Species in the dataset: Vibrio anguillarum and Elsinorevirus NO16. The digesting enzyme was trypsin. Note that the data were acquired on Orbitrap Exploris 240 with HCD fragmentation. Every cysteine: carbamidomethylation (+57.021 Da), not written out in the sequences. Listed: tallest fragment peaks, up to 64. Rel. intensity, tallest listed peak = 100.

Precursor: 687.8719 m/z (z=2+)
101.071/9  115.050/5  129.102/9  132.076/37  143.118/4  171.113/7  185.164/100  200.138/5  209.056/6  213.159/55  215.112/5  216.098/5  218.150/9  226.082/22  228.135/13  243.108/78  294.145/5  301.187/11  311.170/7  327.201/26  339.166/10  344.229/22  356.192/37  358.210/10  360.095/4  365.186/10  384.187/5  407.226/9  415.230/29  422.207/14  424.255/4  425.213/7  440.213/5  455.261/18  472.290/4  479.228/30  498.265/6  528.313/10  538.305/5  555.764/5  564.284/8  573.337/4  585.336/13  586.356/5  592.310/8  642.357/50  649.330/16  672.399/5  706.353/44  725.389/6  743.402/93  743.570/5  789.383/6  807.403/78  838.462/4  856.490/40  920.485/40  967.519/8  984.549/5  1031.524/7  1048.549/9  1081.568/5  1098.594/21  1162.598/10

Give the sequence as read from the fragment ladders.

A precursor at m/z 687.8719 with charge 2+ means a neutral mass of 1373.729 Da.

Here is the y series, read from the C-terminus and starting from water plus a proton (19.018):
y2 218.150: +199.132 = tentatively A + K, order unknown
y3 365.186: +147.036 = M(+15.99)
y4 422.207: +57.021 = G
y5 479.228: +57.021 = G
y6 592.310: +113.082 = L/I
y7 649.330: +57.020 = G
y8 706.353: +57.023 = G
y9 807.403: +101.050 = T
y10 920.485: +113.082 = L/I
y11 1048.549: +128.064 = Q
y12 1162.598: +114.049 = N
From: last y ion; to: whole peptide (MH+); difference: 212.14 = tentatively L/I + V, order unknown

b-ion ladder, read starting at the N-terminus, from a single proton (1.007):
b2 213.159: +212.152 = tentatively L/I + V, order unknown
b3 327.201: +114.042 = N
b4 455.261: +128.060 = Q

Sequence with mass gaps: [212.152 Da]NQLTGGLGGM(+15.99)[199.132 Da]. Mass does not tell L from I, so L stands for either.

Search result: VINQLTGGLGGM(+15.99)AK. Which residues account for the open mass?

VI accounts for the 212.152 gap (calc. 212.152).
AK accounts for the 199.132 gap (calc. 199.132).
Peptide mass: 1373.734 Da (calculated).

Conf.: almost certain
Annotation: 218.150 y2 | 365.186 y3 | 422.207 y4 | 479.228 y5 | 592.310 y6 | 649.330 y7 | 706.353 y8 | 807.403 y9 | 920.485 y10 | 1048.549 y11 | 1162.598 y12 | 213.159 b2 | 327.201 b3 | 455.261 b4 | 129.102 y1-H2O | 200.138 y2-H2O | 301.187 y3-CH4SO | 358.210 y4-CH4SO | 415.230 y5-CH4SO | 528.313 y6-CH4SO | 585.336 y7-CH4SO | 642.357 y8-CH4SO | 743.402 y9-CH4SO | 789.383 y9-H2O | 856.490 y10-CH4SO | 984.549 y11-CH4SO | 1031.524 y11-NH3 | 1098.594 y12-CH4SO | 185.164 a2 | 115.050 GG internal | 143.118 GL-CO internal | 171.113 GL internal | 215.112 NQ-CO internal | 216.098 TGG internal | 228.135 IN internal | 243.108 NQ internal | 356.192 INQ internal | 101.071 Q immonium